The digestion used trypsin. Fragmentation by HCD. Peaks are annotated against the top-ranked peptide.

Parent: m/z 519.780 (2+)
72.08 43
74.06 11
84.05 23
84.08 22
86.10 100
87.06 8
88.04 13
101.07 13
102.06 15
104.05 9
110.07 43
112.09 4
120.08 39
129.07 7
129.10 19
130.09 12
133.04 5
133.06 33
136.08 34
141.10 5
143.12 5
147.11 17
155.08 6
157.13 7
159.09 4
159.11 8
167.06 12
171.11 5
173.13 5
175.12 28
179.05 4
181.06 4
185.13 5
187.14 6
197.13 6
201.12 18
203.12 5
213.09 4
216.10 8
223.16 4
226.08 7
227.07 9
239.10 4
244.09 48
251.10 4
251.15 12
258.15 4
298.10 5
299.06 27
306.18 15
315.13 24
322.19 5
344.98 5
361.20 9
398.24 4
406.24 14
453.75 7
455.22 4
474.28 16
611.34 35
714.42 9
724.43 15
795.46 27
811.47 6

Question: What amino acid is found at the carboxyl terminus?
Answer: The residue is arginine (R).

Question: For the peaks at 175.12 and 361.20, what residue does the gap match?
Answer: Spacing 186.08 -> tryptophan (W), residue mass 186.08.

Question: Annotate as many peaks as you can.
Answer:
- 175.12: y1 +R
- 361.20: y2 +W
- 474.28: y3 +L
- 611.34: y4 +H
- 306.18: y4++
- 724.43: y5 +I
- 795.46: y6 +A
- 398.24: y6++
- 244.09: b2 +DQ
- 315.13: b3 +A
- 453.75: y7-NH3++
- 226.08: b2-H2O
- 227.07: b2-NH3
- 298.10: b3-NH3
- 88.04: a1
- 216.10: a2
- 157.13: int AI-CO
- 185.13: int AI
- 223.16: int IH-CO
- 251.15: int IH
- 322.19: int AIH
- 84.05: Q-NH3 immonium
- 86.10: L/I immonium
- 101.07: Q immonium
- 110.07: H immonium
- 112.09: R-NH3 immonium
- 159.09: W immonium

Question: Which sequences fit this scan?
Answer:
  DQAIHLWR | almost certain